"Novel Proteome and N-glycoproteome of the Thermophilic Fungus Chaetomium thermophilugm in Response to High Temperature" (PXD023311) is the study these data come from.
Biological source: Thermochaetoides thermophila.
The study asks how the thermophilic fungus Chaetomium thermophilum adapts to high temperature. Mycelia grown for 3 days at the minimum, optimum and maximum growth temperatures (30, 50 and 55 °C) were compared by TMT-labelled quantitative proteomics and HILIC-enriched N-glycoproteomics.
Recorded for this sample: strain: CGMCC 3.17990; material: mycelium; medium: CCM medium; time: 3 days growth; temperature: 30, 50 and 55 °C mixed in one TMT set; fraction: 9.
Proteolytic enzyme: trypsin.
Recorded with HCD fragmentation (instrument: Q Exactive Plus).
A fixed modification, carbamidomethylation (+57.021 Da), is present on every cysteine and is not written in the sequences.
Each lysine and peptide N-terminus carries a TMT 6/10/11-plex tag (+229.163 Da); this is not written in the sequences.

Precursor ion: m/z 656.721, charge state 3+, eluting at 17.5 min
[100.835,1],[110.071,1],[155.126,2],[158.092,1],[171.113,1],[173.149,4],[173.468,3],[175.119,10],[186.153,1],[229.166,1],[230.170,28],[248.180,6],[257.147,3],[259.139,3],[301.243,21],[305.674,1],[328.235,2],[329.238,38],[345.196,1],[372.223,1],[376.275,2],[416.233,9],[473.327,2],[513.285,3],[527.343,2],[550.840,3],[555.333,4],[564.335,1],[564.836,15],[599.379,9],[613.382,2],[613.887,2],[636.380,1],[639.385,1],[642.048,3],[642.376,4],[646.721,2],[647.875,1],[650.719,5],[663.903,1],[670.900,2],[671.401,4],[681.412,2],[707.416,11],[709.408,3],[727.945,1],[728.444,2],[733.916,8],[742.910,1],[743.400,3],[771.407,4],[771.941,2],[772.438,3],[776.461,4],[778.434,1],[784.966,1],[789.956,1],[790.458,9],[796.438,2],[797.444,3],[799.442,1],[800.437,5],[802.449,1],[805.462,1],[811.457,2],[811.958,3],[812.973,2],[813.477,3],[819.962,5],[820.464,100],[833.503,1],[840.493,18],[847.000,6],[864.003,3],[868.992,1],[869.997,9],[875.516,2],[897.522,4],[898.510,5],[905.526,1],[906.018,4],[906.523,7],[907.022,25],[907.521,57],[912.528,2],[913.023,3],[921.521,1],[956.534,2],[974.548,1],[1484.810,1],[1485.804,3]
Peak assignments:
| m/z | ion |
|---|---|
| 175.12 | y1 |
| 372.22 | y7^2 |
| 840.49 | y8 |
| 599.38 | y9^2 |
| 663.90 | y10^2 |
| 707.42 | y11^2 |
| 771.94 | y12^2 |
| 820.46 | y13^2 |
| 329.24 | b1 |
| 555.33 | b3 |
| 771.41 | b5 |
| 564.84 | b6^2 |
| 733.92 | b10^2 |
| 790.46 | b11^2 |
| 847.00 | b12^2 |
| 897.52 | b13^2 |
| 158.09 | y1-NH3 |
| 259.14 | y2-NH3 |
| 639.39 | y6-NH3 |
| 811.46 | y13-H2O^2 |
| 811.96 | y13-NH3^2 |
| 647.88 | b8-H2O^2 |
| 301.24 | a1 |
| 527.34 | a3 |
| 650.72 | precursor-H2O^3 |
| 171.11 | int. GL |
| 800.44 | int. PESEK |
| 230.17 | cleaved tag |
| 772.44 | y12^2 M+1 |
Candidate: VPESEKPSPGLLTR
Probability correct: 99%
Not ruled out: nothing close
PTMs: only the fixed ones
Bonds covered: 11 of 13
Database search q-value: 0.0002
Source protein: Metallo-beta-lactamase domain-containing protein (CTHT_0013210, G0S1D5)
Protein positions: 192-205
Species: Chaetomium thermophilum
Measured neutral mass: 1967.141 Da
Stretches of unproven order: S8-G10